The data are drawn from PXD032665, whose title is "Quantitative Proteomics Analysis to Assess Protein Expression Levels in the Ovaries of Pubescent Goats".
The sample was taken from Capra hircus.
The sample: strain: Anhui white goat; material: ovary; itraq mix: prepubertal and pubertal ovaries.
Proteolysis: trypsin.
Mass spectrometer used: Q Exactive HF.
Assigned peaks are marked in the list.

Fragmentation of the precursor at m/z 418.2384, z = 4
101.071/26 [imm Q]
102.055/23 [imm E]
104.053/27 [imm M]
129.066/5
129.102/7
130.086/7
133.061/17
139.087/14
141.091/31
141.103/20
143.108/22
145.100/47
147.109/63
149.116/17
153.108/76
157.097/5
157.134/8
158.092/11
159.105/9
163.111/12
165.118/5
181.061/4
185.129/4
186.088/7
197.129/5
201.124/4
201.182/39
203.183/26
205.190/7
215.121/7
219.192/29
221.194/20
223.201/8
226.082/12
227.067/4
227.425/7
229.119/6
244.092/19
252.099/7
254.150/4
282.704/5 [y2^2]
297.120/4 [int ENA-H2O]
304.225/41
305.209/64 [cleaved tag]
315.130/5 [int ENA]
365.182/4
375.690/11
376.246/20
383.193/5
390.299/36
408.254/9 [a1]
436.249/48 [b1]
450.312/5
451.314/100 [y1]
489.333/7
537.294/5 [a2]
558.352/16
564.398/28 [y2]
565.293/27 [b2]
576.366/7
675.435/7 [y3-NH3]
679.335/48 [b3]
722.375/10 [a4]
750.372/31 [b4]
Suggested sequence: [iTRAQ8plex]-MENALDQLK[iTRAQ8plex] (confidence 99%)
Mods: an iTRAQ 8-plex tag on the N-terminus and an iTRAQ 8-plex tag on K9
Formula: C58[13C]14H124N18[15N]2O22S
Theoretical neutral mass: 1668.9330 Da
Matched intensity: 38%
Bond coverage: 6 of 8
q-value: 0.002